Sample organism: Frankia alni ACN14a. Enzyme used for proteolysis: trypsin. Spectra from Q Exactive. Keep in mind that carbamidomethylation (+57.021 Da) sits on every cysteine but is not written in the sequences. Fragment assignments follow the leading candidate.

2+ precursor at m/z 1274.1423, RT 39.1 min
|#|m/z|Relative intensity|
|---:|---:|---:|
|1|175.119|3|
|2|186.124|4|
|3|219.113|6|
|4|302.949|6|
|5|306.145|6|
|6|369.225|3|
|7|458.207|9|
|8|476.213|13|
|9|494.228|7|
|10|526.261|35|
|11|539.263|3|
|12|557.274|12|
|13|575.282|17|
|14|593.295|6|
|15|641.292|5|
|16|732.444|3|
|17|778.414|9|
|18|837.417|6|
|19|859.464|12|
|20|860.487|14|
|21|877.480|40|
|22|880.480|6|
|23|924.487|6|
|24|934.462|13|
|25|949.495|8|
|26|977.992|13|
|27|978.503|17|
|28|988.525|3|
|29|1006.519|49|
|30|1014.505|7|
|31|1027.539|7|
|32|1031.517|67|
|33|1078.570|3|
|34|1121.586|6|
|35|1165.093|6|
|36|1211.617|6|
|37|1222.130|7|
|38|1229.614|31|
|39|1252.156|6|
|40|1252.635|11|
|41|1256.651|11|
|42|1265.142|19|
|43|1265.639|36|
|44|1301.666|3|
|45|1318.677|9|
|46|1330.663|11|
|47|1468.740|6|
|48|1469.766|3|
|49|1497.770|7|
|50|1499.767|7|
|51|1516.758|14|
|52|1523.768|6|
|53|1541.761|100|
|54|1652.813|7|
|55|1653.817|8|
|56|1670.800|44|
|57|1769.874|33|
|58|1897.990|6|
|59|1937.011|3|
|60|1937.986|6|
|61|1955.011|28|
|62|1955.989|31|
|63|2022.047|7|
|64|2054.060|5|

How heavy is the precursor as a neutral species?
Take the m/z, subtract 1.00728, multiply what remains by 2, and you get 2546.270 Da.

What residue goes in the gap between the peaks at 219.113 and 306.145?
The match is serine (S): gap 87.032, residue mass 87.032.

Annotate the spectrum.
526.261 [y4], 641.292 [y5 +D], 837.417 [y7 +PV], 934.462 [y8 +P], 1031.517 [y9 +P], 1229.614 [y11 +PT], 1330.663 [y12 +T], 1541.761 [y14 +PN], 1670.800 [y15 +E], 1769.874 [y16 +V], 1897.990 [y17 +K], 949.495 [y17(2+)], 1955.011 [y18 +G], 977.992 [y18(2+)], 2054.060 [y19 +V], 1027.539 [y19(2+)], 1121.586 [y21(2+) +ST], 1165.093 [y22(2+) +S], 219.113 [b2 +AF], 306.145 [b3 +S], 494.228 [b5 +ST], 593.295 [b6 +V], 778.414 [b8 +GK], 877.480 [b9 +V], 1006.519 [b10 +E], 1318.677 [b13 +PNT], 1516.758 [b15 +PT], 2022.047 [b20], 1014.505 [y9-NH3], 1211.617 [y11-H2O], 1523.768 [y14-H2O], 1652.813 [y15-H2O], 1937.011 [y18-H2O], 1937.986 [y18-NH3], 476.213 [b5-H2O], 575.282 [b6-H2O], 859.464 [b9-H2O], 988.525 [b10-H2O], 1499.767 [b15-NH3], 1265.142 [prec-H2O(2+)], 1265.639 [prec-NH3(2+)], 186.124 [GK internal], 1653.817 [y15-H2O+i]

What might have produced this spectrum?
{"AFSSTVGKVEPNTPTPPPVDRYTS": "secure"}